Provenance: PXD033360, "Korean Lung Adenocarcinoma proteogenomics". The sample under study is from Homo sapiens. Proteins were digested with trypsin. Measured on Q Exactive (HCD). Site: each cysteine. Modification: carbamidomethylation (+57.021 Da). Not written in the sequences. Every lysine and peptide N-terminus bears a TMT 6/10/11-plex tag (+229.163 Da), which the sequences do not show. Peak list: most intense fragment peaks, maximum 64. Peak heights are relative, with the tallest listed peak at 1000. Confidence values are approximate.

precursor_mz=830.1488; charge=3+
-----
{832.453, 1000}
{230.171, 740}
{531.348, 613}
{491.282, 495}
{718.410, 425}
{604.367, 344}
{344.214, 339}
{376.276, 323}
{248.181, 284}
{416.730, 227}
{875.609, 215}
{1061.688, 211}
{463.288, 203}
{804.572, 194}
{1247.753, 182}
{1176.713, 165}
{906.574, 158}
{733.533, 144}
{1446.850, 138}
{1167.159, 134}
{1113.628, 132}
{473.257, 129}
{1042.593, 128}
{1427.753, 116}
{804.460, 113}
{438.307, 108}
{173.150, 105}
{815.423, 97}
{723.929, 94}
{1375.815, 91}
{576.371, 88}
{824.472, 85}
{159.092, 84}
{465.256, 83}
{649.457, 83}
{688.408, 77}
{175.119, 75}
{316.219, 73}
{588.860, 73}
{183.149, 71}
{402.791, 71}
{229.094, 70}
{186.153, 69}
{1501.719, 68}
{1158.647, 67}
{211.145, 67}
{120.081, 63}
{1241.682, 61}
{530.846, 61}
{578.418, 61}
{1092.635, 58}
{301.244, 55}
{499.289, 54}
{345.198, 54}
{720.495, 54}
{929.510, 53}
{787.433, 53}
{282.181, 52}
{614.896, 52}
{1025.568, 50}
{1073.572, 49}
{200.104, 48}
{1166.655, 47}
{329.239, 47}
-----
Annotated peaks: {"376.276": "y1+", "733.533": "y2+", "804.572": "y3+", "402.791": "y3++", "875.609": "y4+", "438.307": "y4++", "1061.688": "y5+", "531.348": "y5++", "1176.713": "y6+", "588.860": "y6++", "1247.753": "y7+", "1375.815": "y8+", "688.408": "y8++", "1446.850": "y9+", "723.929": "y9++", "344.214": "b1+", "491.282": "b2+", "604.367": "b3+", "718.410": "b4+", "832.453": "b5+", "929.510": "b6+", "1042.593": "b7+", "1113.628": "b8+", "1241.682": "b9+", "1427.753": "b11+", "815.423": "b5-NH3+", "1025.568": "b7-NH3+", "316.219": "a1+", "463.288": "a2+", "576.371": "a3+", "804.460": "a5+", "824.472": "precursor-NH3+++", "183.149": "internal-PL-CO", "200.104": "internal-AQ", "211.145": "internal-PL", "229.094": "internal-NN", "282.181": "internal-PLA", "120.081": "F immonium", "159.092": "W immonium", "230.171": "intact tag"}
Proposed peptide: NFINNPLAQADWAAKK, probability 0.99
Molecular formula: C106[13C]12H185N26[15N]3O29 | Theoretical neutral mass: 2487.4207 Da | Bonds covered: 15 of 15 | Source protein: Myosin-9 (MYH9, P35579) | Observed mass: 2487.425 Da | Order not shown by the fragments: none